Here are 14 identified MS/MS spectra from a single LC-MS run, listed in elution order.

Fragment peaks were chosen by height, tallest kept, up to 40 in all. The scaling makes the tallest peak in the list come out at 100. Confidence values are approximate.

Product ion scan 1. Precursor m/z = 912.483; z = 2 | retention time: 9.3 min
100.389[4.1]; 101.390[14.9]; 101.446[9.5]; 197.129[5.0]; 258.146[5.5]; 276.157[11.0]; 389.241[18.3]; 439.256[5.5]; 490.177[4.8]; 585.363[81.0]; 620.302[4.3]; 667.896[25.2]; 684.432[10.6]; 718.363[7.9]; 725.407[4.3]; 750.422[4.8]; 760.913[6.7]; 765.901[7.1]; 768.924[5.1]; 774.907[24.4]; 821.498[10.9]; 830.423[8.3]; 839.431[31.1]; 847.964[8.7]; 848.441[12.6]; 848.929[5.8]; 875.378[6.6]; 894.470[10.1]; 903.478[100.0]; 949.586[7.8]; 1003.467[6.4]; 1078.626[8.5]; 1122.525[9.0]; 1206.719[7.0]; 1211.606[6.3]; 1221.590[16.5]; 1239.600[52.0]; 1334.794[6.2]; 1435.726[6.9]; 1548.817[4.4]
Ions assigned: 197.129 is int(VP) | 258.146 is y2-H2O | 276.157 is y2 | 389.241 is y3 | 439.256 is int(PVIE) | 490.177 is b5 | 585.363 is y5 | 620.302 is b12^2 | 667.896 is y12^2 | 684.432 is y6 | 718.363 is b14^2 | 725.407 is y13^2 | 765.901 is b15-H2O^2 | 768.924 is y14^2 | 774.907 is b15^2 | 821.498 is y7 | 830.423 is b16-H2O^2 | 839.431 is b16^2 | 847.964 is y16^2 | 875.378 is b9 | 903.478 is precursor-H2O^2 | 949.586 is y8 | 1003.467 is b10 | 1078.626 is y9 | 1122.525 is b11-H2O | 1206.719 is y10 | 1211.606 is a12 | 1221.590 is b12-H2O | 1239.600 is b12 | 1334.794 is y12 | 1435.726 is b14 | 1548.817 is b15
Top hit: EGTSDGAKEKHVPVIEK
Match confidence: confident
Neutral mass: 1822.951 Da
Residues the ladder does not order: G2-T3, G6-A7, P13-V14

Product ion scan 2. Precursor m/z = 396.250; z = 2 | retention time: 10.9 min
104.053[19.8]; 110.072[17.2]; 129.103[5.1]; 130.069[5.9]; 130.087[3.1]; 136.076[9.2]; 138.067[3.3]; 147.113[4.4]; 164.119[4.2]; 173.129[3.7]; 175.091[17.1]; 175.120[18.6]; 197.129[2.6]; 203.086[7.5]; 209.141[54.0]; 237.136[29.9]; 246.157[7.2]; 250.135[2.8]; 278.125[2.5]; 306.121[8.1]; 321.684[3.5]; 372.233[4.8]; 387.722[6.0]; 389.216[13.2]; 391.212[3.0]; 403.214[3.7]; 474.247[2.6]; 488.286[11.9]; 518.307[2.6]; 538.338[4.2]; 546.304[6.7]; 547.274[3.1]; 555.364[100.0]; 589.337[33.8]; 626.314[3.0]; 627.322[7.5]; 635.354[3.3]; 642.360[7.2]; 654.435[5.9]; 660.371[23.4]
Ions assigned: 110.072 is imm(H) | 175.120 is y1 | 197.129 is int(VP) | 209.141 is a2 | 237.136 is b2 | 246.157 is y2 | 538.338 is y5-NH3 | 555.364 is y5 | 654.435 is y6
Top hit: HVPVLAR
Match confidence: confident
Neutral mass: 790.485 Da
Residues the ladder does not order: P3-L5
Further peaks fit a co-eluting peptide: MATVVDR (2+), giving 203.086 is b2 | 389.216 is y3 | 488.286 is y4 | 589.337 is y5 | 660.371 is y6

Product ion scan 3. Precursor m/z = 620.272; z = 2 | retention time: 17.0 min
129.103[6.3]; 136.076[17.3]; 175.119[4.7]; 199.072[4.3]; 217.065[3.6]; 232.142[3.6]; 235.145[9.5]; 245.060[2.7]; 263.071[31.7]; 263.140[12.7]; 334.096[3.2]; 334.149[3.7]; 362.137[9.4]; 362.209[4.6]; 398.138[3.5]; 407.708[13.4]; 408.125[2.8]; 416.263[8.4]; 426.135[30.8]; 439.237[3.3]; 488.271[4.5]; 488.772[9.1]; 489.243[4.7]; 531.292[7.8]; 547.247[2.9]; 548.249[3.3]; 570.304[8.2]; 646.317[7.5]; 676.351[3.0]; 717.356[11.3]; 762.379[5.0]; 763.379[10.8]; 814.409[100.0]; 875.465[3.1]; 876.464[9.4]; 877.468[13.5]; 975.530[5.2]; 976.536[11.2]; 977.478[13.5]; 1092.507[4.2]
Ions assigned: 136.076 is imm(Y) | 175.119 is y1 | 199.072 is b2-CH4SO | 232.142 is y2 | 245.060 is b2-H2O | 263.071 is b2 | 362.137 is b3-CH4SO | 398.138 is a3 | 407.708 is y8^2 | 408.125 is b3-H2O | 416.263 is y4 | 426.135 is b3 | 489.243 is y9^2 | 531.292 is y5 | 646.317 is y6 | 717.356 is y7 | 814.409 is y8 | 977.478 is y9 | 1092.507 is y10
Top hit: M[Oxidation]DYPADDAIGR
Match confidence: confident
Neutral mass: 1238.529 Da
Residues the ladder does not order: A8-I9

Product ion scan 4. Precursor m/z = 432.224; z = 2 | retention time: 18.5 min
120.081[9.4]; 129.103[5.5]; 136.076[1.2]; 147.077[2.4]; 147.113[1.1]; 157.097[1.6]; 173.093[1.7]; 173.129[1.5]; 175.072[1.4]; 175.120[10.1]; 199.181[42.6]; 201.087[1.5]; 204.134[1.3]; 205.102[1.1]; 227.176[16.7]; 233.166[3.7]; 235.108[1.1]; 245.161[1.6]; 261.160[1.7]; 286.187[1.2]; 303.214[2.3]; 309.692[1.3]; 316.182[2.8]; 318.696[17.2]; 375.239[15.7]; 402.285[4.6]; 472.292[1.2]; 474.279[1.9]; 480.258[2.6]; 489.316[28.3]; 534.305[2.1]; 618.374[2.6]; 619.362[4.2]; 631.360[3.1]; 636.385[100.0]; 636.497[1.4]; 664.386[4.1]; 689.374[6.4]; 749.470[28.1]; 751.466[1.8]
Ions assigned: 147.077 is a2 | 175.072 is b2 | 175.120 is y1 | 474.279 is y3 | 689.374 is y6
Top hit: SSGGTWLR
Match confidence: fairly confident
Neutral mass: 862.433 Da
Residues the ladder does not order: G3-T5, W6-L7
Further peaks fit a co-eluting peptide: ILFSVKR (2+), giving 227.176 is b2 | 303.214 is y2 | 402.285 is y3 | 489.316 is y4 | 636.385 is y5 | 749.470 is y6

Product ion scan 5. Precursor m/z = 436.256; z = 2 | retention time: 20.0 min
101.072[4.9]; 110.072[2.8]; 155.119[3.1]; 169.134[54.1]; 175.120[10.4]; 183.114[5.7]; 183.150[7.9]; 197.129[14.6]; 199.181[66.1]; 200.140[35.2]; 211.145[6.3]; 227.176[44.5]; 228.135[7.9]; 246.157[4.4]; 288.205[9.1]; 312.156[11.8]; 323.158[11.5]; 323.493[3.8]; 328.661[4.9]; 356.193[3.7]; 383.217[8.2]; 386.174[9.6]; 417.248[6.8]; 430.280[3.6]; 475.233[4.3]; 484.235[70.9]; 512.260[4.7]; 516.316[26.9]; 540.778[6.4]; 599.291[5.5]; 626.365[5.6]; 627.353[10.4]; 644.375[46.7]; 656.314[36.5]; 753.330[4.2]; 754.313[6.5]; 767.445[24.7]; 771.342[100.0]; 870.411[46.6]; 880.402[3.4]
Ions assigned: 101.072 is imm(Q) | 175.120 is y1 | 200.140 is a2 | 228.135 is b2 | 288.205 is y2 | 356.193 is b3 | 417.248 is y3 | 516.316 is y4 | 626.365 is y5-H2O | 627.353 is y5-NH3 | 644.375 is y5
Top hit: NLQVELR
Match confidence: confident
Neutral mass: 870.497 Da
Residues the ladder does not order: N1-L2
Further peaks fit a co-eluting peptide: ILLPVDGSEHAR (3+), giving 227.176 is b2 | 246.157 is y2 | 383.217 is y3 | 512.260 is y4 | 599.291 is y5 | 656.314 is y6 | 771.342 is y7 | 870.411 is y8

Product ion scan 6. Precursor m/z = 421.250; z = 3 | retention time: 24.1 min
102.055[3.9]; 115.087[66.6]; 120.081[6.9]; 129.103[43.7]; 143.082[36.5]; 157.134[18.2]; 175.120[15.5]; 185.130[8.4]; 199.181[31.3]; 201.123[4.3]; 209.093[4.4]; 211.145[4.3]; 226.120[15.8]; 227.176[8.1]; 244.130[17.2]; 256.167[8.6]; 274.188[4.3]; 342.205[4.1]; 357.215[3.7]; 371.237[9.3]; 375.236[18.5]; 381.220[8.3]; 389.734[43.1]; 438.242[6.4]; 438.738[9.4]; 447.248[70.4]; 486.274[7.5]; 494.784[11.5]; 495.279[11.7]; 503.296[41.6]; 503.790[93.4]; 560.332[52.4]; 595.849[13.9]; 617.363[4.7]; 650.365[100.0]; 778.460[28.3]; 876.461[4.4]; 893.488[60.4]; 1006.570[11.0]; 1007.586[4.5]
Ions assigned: 115.087 is a2 | 120.081 is imm(F) | 143.082 is b2 | 157.134 is int(AL-CO) | 175.120 is y1 | 185.130 is int(AL) | 199.181 is int(LL-CO) | 201.123 is int(TV) | 227.176 is int(LL) | 244.130 is int(DK) | 256.167 is b3 | 274.188 is y2 | 342.205 is int(LLD) | 357.215 is int(LDK) | 375.236 is y3 | 381.220 is y6-NH3^2 | 389.734 is y6^2 | 438.242 is y7-H2O^2 | 438.738 is y7-NH3^2 | 447.248 is y7^2 | 486.274 is y4-NH3 | 494.784 is b9^2 | 495.279 is y8-NH3^2 | 503.296 is y4 | 503.790 is y8^2 | 560.332 is y9^2 | 595.849 is y10^2 | 650.365 is y5 | 778.460 is y6 | 876.461 is y7-NH3 | 893.488 is y7 | 1006.570 is y8
Top hit: AALLDKFQTVR
Match confidence: confident
Neutral mass: 1260.728 Da
Residues the ladder does not order: none

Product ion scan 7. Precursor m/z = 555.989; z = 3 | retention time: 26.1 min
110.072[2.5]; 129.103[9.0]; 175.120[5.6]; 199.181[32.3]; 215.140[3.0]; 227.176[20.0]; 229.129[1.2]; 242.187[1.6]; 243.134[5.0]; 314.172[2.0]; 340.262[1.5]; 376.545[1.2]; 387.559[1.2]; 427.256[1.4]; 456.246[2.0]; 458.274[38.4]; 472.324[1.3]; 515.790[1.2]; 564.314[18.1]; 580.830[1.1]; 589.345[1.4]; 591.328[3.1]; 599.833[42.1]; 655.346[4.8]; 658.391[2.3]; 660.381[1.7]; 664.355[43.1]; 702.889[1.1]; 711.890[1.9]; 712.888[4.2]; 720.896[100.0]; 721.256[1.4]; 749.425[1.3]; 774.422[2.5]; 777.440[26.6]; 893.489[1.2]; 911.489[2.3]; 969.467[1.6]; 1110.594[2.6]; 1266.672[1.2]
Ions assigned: 110.072 is imm(H) | 175.120 is y1 | 242.187 is b2 | 456.246 is y8^2 | 589.345 is y5 | 660.381 is y6 | 712.888 is y13^2 | 774.422 is y7 | 911.489 is y8
Top hit: LKIESAIHNAGPFLR
Match confidence: fairly confident
Neutral mass: 1664.945 Da
Residues the ladder does not order: L1-K2, I3-I7, G11-L14

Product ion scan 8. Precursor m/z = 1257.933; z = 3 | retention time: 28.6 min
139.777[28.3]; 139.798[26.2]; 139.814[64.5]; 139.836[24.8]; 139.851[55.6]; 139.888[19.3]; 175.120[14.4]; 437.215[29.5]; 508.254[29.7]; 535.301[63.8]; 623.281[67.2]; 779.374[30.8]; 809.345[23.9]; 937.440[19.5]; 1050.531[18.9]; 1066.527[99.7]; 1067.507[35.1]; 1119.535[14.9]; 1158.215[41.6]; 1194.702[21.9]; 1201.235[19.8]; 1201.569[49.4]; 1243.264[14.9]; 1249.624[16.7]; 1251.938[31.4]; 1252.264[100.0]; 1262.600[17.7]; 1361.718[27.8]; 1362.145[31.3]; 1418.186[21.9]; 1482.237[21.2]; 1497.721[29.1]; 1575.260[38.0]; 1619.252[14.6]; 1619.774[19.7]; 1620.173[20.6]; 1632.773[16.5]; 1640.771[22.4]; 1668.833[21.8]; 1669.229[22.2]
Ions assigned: 175.120 is y1 | 437.215 is b4 | 508.254 is b5 | 535.301 is y5 | 623.281 is b6 | 779.374 is y7 | 809.345 is b8 | 937.440 is b9 | 1050.531 is b10 | 1066.527 is y20^2 | 1119.535 is b21^2 | 1158.215 is y32^3 | 1201.235 is y33^3 | 1201.569 is y33^3+i | 1249.624 is b12 | 1251.938 is precursor-H2O^3 | 1252.264 is precursor-NH3^3 | 1418.186 is y26^2 | 1482.237 is y27^2 | 1575.260 is y29^2 | 1619.252 is b30^2 | 1632.773 is y30^2 | 1640.771 is b15
Top hit: AVEHADGEKLAQFEDTGPARDVTPLTEDEDAAFAR
Match confidence: fairly confident
Neutral mass: 3770.777 Da
Residues the ladder does not order: A1-V2, G7-E8, A11-Q12, F13-D15, T16-D21, V22-D28, E29-D30, A31-A34

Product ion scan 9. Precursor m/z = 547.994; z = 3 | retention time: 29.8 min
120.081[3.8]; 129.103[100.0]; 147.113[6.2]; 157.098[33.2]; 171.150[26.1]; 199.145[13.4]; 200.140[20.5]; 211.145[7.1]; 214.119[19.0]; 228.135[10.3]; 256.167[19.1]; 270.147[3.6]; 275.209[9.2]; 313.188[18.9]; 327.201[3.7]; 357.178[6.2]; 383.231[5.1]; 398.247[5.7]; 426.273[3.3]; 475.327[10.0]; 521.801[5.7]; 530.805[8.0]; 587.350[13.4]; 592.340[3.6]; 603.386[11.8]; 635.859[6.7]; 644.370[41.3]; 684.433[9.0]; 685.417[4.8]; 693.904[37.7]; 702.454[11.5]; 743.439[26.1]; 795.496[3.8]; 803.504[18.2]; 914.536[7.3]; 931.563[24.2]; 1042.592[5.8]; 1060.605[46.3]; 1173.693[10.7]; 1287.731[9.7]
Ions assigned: 129.103 is a2 | 147.113 is y1 | 157.098 is b2 | 171.150 is int(VV-CO) | 199.145 is int(VV) | 200.140 is int(NI-CO) | 214.119 is int(VN) | 228.135 is int(NI) | 256.167 is b3 | 275.209 is y2 | 313.188 is int(VVN) | 357.178 is int(NIE) | 426.273 is int(VVNI) | 475.327 is y4 | 521.801 is y9-H2O^2 | 530.805 is y9^2 | 587.350 is y10^2 | 603.386 is y5 | 635.859 is y11-NH3^2 | 644.370 is y11^2 | 693.904 is y12^2 | 702.454 is y6 | 743.439 is y13^2 | 803.504 is y7 | 914.536 is y8-NH3 | 931.563 is y8 | 1042.592 is y9-H2O | 1060.605 is y9 | 1173.693 is y10 | 1287.731 is y11
Top hit: GVVVNIEQTVQSIKK
Match confidence: confident
Neutral mass: 1640.960 Da
Residues the ladder does not order: G1-V2, S12-I13

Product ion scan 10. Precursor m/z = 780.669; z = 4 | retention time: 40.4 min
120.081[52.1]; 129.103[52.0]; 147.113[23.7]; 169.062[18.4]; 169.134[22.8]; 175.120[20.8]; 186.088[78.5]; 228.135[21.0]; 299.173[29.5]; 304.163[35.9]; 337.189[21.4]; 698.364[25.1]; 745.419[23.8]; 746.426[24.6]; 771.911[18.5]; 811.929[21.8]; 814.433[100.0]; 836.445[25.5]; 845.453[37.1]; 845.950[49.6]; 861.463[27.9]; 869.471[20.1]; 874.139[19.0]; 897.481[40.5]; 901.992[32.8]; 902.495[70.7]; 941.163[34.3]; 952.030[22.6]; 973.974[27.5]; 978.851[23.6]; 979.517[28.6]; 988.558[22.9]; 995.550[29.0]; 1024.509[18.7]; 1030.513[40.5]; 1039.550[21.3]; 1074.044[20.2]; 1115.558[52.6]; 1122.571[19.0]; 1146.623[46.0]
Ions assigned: 120.081 is imm(F) | 129.103 is y1-H2O | 147.113 is y1 | 169.062 is b2-NH3 | 186.088 is b2 | 299.173 is b3 | 698.364 is y13^2 | 811.929 is y15^2 | 861.463 is y16^2 | 897.481 is y24^3 | 941.163 is y25^3 | 978.851 is y26^3 | 1039.550 is y19^2
Top hit: ANLMALNWKNEIVNIGSGKETSVNELFK
Match confidence: fairly confident
Neutral mass: 3118.647 Da
Residues the ladder does not order: A1-N2, A5-K9, N10-I12, N14-I15, G16-F27

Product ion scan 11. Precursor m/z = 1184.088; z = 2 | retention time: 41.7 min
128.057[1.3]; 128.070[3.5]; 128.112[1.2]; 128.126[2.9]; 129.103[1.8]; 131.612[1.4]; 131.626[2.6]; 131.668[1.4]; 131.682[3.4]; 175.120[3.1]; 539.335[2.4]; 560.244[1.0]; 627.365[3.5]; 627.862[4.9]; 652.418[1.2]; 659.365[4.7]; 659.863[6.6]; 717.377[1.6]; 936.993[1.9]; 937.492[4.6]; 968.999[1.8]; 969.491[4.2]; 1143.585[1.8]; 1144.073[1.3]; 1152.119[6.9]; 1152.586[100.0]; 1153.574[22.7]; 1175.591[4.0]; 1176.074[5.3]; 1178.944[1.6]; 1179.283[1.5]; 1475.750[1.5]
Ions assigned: 175.120 is y1 | 539.335 is y5 | 560.244 is b5 | 627.365 is y11-CH4SO^2 | 627.862 is y11-CH4SO^2+i | 652.418 is y6 | 659.365 is y11^2 | 659.863 is y11^2+i | 936.993 is y16-CH4SO^2 | 968.999 is y16^2 | 1175.591 is precursor-NH3^2
Top hit: AIMDEVFEDFQSM[Oxidation]RLPAPVR
Match confidence: fairly confident
Neutral mass: 2366.161 Da
Residues the ladder does not order: A1-D4, V6-D9, F10-R14, P16-V19

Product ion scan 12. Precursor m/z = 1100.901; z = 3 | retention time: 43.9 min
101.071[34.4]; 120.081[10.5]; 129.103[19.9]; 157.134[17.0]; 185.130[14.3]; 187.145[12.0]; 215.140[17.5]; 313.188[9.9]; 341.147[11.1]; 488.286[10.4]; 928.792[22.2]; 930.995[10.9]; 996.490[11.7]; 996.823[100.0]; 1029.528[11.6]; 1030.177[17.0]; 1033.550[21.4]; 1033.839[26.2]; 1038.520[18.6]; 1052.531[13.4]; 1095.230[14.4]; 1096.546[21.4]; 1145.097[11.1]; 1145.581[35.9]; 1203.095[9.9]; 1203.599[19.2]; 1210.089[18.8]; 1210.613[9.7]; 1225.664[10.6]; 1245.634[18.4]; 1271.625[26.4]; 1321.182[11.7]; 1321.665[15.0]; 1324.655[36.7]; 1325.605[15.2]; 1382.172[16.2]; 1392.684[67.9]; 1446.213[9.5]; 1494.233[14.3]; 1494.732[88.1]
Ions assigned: 101.071 is imm(Q) | 120.081 is imm(F) | 129.103 is y1-H2O | 187.145 is a2 | 215.140 is b2 | 313.188 is int(LAQ) | 488.286 is y5 | 1029.528 is y28^3 | 1038.520 is y19^2 | 1095.230 is precursor-NH3^3 | 1145.581 is y21^2 | 1203.095 is y22^2 | 1203.599 is y22^2+i | 1225.664 is b11 | 1245.634 is y12 | 1271.625 is y23^2
Top hit: TLLQGFVHDTIPEYIRDGAQDMLAQGGVQK
Match confidence: fairly confident
Neutral mass: 3299.681 Da
Residues the ladder does not order: T1-L2, L3-V7, T10-I11, P12-G18, A19-Q25, G26-K30

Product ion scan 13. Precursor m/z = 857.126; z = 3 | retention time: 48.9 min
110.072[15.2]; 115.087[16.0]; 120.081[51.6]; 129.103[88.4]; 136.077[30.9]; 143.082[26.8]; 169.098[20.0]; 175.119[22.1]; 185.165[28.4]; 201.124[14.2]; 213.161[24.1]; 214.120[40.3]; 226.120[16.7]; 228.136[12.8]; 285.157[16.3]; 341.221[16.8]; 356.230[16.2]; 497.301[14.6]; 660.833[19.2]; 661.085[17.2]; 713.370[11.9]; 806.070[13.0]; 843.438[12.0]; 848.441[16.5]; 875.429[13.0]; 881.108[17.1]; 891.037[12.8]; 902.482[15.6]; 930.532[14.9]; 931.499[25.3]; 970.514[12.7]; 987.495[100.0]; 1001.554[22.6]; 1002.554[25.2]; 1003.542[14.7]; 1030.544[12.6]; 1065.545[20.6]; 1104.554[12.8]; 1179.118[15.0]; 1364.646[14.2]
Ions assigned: 175.119 is y1 | 185.165 is a2 | 213.161 is b2 | 214.120 is int(GVG) | 228.136 is int(VAG) | 285.157 is int(AGVG) | 341.221 is b4 | 497.301 is b6 | 987.495 is y18^2 | 1001.554 is b21-H2O^2 | 1065.545 is y20^2 | 1104.554 is y10 | 1179.118 is y23^2 | 1364.646 is y12
Top hit: IVAGVGVPQVTAIMEAVKAANEMDR
Match confidence: fairly confident
Neutral mass: 2568.356 Da
Residues the ladder does not order: I1-V2, A3-G4, P8-I13, M14-E15, A16-D24

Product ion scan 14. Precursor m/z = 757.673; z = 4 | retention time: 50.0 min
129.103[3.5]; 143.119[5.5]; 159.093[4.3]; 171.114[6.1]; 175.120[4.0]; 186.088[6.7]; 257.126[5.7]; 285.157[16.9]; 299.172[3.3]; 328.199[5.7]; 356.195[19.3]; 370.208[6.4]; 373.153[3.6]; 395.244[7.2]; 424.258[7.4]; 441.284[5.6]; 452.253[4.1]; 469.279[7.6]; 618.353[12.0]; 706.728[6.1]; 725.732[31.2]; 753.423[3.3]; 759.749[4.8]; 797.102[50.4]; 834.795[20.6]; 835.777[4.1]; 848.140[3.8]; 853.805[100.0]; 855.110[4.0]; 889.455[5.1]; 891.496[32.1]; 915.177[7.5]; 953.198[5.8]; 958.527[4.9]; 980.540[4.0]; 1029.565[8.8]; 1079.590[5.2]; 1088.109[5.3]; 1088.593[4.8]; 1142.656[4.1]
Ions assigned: 143.119 is a2 | 171.114 is b2 | 175.120 is y1 | 186.088 is int(AN) | 257.126 is int(ANA) | 285.157 is b3 | 299.172 is int(NAL) | 328.199 is a4 | 356.195 is b4 | 370.208 is int(ANAL) | 395.244 is y6^2 | 441.284 is a5 | 452.253 is b5-NH3 | 469.279 is b5 | 618.353 is y10^2 | 706.728 is y19^3 | 725.732 is y20^3 | 753.423 is precursor-NH3^4 | 797.102 is y22^3 | 834.795 is y23^3 | 853.805 is y24^3 | 891.496 is y25^3 | 915.177 is y26^3 | 953.198 is y27^3 | 980.540 is y17^2 | 1079.590 is y20-NH3^2 | 1088.109 is y20^2
Top hit: VANALGIDVGGTPATAIRDALFDRLMTLR
Match confidence: fairly confident
Neutral mass: 3026.663 Da
Residues the ladder does not order: V1-A2, D8-V9, G11-T12, P13-D19, A20-D23, R24-L28

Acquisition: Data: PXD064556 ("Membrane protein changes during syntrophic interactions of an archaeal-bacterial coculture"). Species listed for the study: Nitratidesulfovibrio vulgaris str. Hildenborough and Methanococcus maripaludis S2. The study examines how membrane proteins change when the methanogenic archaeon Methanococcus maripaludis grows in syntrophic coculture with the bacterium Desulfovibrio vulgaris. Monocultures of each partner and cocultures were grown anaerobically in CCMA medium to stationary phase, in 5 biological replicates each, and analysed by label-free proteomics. Sample conditions: material: whole cells; medium: CCMA medium, anaerobic, 37 °C; time: stationary phase. Digest: trypsin. The instrument was Orbitrap Exploris 480, and the fragmentation method was HCD.